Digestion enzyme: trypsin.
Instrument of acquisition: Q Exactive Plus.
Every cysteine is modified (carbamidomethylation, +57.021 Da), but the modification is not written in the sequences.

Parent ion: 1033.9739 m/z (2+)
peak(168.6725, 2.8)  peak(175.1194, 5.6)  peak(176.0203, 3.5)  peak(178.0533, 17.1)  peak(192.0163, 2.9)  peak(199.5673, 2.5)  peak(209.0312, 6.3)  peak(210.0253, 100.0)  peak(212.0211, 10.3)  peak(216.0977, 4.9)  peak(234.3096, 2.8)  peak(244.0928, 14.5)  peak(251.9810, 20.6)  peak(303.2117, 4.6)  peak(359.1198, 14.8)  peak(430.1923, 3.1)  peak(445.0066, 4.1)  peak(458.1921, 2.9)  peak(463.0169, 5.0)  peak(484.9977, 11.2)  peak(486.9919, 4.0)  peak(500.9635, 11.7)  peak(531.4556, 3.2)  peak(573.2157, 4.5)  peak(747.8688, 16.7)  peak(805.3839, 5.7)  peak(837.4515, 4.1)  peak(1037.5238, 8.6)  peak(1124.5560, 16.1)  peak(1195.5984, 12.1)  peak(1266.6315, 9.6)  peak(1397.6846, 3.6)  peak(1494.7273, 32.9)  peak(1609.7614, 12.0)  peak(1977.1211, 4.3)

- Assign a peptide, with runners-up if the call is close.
  NEDVDPMAASAEYELEKR [99%]

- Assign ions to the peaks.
  y1 at 175.12, a2 at 216.10, b2 at 244.09, y2 at 303.21, b3 at 359.12, a4 at 430.19, b4 at 458.19, b5 at 573.22, y13(2+) at 747.87, y14(2+) at 805.38, y6 at 837.45, y8 at 1037.52, y9 at 1124.56, y10 at 1195.60, y11 at 1266.63, y12 at 1397.68, y13 at 1494.73, y14 at 1609.76

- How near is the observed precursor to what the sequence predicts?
  The calculated m/z comes out at 1033.9704, for an error of +3.4 ppm.

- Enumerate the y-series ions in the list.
  y1, y2, y6, y8, y9, y10, y11, y12, y13 and y14.

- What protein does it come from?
  Neurabin-2 (Ppp1r9b, Q6R891), residues 471 to 488.